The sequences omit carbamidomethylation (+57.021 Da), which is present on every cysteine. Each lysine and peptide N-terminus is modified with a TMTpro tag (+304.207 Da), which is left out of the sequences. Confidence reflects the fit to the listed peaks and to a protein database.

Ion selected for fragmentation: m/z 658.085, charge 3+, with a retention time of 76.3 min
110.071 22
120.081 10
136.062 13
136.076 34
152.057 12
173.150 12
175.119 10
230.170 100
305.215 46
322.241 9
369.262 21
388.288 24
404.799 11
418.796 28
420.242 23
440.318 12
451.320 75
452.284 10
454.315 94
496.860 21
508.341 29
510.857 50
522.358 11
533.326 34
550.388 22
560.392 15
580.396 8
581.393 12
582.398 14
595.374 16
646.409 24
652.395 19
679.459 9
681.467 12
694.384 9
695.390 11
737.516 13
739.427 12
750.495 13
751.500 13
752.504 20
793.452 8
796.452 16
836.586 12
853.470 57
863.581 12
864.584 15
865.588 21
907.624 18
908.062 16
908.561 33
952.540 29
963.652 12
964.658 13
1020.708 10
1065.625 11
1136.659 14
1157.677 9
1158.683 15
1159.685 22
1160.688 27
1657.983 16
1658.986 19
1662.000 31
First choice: KVAIVGGSGSGK
Estimated probability: 99%
Alternatives: none in contention
Modified residues: only the fixed ones
Matched intensity: 42%
Bonds covered: 11 of 11
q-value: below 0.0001
Observed mass: 1971.233 Da
Annotated peaks:
  451.320 y1
  508.341 y2
  595.374 y3
  652.395 y4
  739.427 y5
  796.452 y6
  853.470 y7
  952.540 y8
  1065.625 y9
  1136.659 y10
  737.516 b1
  369.262 b1^2
  836.586 b2
  418.796 b2^2
  907.624 b3
  454.315 b3^2
  1020.708 b4
  510.857 b4^2
  560.392 b5^2
  305.215 cleaved tag

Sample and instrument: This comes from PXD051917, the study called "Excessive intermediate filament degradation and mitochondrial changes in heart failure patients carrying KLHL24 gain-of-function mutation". Biological source: Homo sapiens. Cleavage enzyme: trypsin. Mass spectrometer Orbitrap Exploris 480, fragmentation HCD.